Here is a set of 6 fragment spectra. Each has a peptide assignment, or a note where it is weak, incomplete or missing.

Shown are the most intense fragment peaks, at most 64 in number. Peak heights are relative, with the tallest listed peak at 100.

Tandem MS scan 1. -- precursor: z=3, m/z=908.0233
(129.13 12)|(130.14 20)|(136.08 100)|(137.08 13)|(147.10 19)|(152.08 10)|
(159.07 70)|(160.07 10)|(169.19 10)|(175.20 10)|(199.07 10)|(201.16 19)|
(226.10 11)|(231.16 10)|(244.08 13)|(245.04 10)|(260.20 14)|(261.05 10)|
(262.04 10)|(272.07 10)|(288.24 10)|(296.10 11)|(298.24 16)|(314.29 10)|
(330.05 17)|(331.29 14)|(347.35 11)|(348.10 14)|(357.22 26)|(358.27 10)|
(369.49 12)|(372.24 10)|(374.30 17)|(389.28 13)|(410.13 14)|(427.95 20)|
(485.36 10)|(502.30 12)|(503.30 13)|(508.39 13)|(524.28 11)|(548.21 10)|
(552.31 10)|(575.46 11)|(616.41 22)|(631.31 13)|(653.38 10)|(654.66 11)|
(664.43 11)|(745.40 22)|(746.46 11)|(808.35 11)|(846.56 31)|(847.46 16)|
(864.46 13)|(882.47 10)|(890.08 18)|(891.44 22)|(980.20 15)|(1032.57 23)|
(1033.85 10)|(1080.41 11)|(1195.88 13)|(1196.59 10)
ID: SSS(ph)QDS(ph)LDESMEAYWTELENIK, 40%; SSSQDS(ph)LDES(ph)MEAYWTELENIK, 30%; SS(ph)SQDS(ph)LDESMEAYWTELENIK, 10%; S(ph)SSQDS(ph)LDESMEAYWTELENIK, 5%
Localization is not certain.
Protein match: Rho GTPase-activating protein 18 (Arhgap18, Q8K0Q5)
Peaks accounted for, assuming the first: 129.13 y1-18, 130.14 y1-17, 136.08 imm. Y, 147.10 y1, 159.07 imm. W, 175.20 b2, 244.08 b3-98, 260.20 y2, 357.22 y3-17, 372.24 b4-98, 374.30 y3, 503.30 y4, 616.41 y5, 664.43 b11^2, 745.40 y6, 746.46 y6 isotope, 846.56 y7, 847.46 y7 isotope, 890.08 b15-98^2, 980.20 b8, 1032.57 y8

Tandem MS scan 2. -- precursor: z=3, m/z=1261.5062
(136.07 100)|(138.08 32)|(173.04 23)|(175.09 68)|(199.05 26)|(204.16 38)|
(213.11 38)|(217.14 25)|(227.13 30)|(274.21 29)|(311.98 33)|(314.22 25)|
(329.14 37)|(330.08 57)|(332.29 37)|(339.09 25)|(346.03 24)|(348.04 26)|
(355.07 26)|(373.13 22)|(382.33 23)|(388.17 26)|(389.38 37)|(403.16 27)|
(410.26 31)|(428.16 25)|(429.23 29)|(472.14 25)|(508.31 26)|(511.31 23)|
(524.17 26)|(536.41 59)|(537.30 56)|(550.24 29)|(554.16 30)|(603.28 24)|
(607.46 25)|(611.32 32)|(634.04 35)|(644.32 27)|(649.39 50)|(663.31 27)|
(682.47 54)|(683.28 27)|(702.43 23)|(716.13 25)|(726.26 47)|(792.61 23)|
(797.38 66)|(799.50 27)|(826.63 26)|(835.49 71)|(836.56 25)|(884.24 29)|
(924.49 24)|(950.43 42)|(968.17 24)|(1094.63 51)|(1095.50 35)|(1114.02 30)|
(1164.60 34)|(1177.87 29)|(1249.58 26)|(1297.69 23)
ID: none found

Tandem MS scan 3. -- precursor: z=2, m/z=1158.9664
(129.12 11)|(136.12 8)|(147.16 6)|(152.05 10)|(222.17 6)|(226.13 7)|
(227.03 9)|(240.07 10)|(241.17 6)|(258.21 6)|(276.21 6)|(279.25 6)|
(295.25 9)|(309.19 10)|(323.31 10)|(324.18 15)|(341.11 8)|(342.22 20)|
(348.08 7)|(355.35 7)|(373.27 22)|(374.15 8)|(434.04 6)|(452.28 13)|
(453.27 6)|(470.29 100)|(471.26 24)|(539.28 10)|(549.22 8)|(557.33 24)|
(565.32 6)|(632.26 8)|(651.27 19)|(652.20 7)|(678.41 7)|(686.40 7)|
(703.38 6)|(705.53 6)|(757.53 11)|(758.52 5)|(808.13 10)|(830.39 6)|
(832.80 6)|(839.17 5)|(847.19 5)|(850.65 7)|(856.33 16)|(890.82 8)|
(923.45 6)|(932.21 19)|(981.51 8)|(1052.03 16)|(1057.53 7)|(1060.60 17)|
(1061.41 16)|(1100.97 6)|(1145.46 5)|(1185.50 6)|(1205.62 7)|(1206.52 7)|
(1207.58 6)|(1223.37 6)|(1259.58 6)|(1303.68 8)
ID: EKT(ph)PS(ph)PKEEDEEAESPPEK at M+1, 99%
Formula: C90H144N22O45P2; Cleavages seen: 10 of 18; Protein match: Nuclear ubiquitous casein and cyclin-dependent kinase substrate 1 (Nucks1, Q80XU3)
Peaks accounted for: 129.12 y1-18, 147.16 y1, 240.07 b2-18, 276.21 y2, 341.11 b3-98, 355.35 y3-18, 373.27 y3, 374.15 y3 isotope, 452.28 y4-18, 470.29 y4, 471.26 y4 isotope, 539.28 y5-18, 557.33 y5, 651.27 b10^2, 686.40 y6, 703.38 b5, 757.53 y7, 758.52 y7 isotope, 830.39 b7-98, 890.82 y15^2 or y16-98^2, 923.45 b16-98^2, 1057.53 b8, 1259.58 y11

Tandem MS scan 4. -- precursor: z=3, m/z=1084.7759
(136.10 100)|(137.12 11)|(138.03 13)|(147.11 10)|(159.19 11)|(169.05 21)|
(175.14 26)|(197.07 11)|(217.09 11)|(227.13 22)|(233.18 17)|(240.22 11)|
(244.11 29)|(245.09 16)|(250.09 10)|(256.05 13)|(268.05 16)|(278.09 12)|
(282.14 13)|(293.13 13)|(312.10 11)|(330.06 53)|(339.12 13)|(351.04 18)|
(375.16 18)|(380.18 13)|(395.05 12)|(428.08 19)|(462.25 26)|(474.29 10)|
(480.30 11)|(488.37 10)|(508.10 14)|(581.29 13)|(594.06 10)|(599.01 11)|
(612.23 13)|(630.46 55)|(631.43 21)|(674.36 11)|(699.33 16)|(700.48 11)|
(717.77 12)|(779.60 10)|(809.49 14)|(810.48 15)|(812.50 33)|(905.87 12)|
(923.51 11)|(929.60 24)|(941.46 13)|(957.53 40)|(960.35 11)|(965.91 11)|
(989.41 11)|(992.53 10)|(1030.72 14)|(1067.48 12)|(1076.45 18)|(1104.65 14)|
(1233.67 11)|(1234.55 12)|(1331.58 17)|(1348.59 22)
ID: unknown

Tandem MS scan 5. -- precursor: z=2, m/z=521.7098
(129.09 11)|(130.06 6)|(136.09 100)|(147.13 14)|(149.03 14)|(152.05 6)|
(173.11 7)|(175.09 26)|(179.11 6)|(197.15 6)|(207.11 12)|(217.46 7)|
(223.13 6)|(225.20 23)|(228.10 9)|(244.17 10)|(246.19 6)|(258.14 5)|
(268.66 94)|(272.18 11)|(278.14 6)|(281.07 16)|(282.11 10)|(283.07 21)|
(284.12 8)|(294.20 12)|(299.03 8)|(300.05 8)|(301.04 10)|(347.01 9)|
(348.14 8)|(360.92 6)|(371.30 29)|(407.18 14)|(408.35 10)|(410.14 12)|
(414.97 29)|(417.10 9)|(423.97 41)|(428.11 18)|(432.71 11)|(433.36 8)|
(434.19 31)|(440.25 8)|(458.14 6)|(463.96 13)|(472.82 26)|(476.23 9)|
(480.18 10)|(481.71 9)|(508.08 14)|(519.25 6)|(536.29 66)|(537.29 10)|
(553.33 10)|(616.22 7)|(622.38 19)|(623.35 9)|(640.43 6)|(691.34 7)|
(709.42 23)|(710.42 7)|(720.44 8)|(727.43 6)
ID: HSS(ph)IS(ph)PVR, 70%; HS(ph)SIS(ph)PVR, 25%
Localization is not certain.
Protein match: Cyclin-dependent kinase 12 (Cdk12, Q14AX6)
Peaks accounted for, assuming the first: 175.09 y1, 197.15 a2, 207.11 b2-18, 225.20 b2, 294.20 b3-98, 360.92 y6-98^2, 371.30 y3, 407.18 b4-98, 440.25 y4-98, 472.82 precursor-98^2, 553.33 y5-98, 720.44 y6-98

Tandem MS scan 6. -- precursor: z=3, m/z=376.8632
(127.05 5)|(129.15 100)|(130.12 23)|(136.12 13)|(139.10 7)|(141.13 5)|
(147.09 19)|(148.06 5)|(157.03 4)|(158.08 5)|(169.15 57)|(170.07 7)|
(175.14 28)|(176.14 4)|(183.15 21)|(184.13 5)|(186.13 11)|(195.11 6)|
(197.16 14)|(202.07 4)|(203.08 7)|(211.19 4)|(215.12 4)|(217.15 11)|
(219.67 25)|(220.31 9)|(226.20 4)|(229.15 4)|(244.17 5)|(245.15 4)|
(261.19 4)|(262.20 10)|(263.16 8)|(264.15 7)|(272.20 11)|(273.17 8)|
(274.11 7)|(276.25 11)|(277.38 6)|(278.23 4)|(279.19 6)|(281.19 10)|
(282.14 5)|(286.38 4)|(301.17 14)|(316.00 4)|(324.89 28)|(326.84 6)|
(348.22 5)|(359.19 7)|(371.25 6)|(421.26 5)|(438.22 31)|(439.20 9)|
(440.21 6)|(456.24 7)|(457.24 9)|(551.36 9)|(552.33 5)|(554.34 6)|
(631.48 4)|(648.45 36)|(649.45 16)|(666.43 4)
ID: GKPVPIHGS(ph)R at M+1, 99%
Formula: C46H79N16O15P; Cleavages seen: 2 of 9; Protein match: 2',3'-cyclic-nucleotide 3'-phosphodiesterase (Cnp, P16330)
Peaks accounted for: 169.15 b2-17, 175.14 y1, 186.13 b2, 217.15 y5^3 or y6-98^3, 219.67 y4-98^2, 244.17 y2-98, 276.25 y5-98^2, 301.17 y3-98, 438.22 y4-98, 439.20 y4-98 isotope, 551.36 y5-98, 648.45 y6-98, 649.45 y6-98 isotope

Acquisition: The sample is from Mus musculus. Acquisition instrument: Orbitrap Fusion Lumos. Fragment m/z values are accurate only to about 0.5.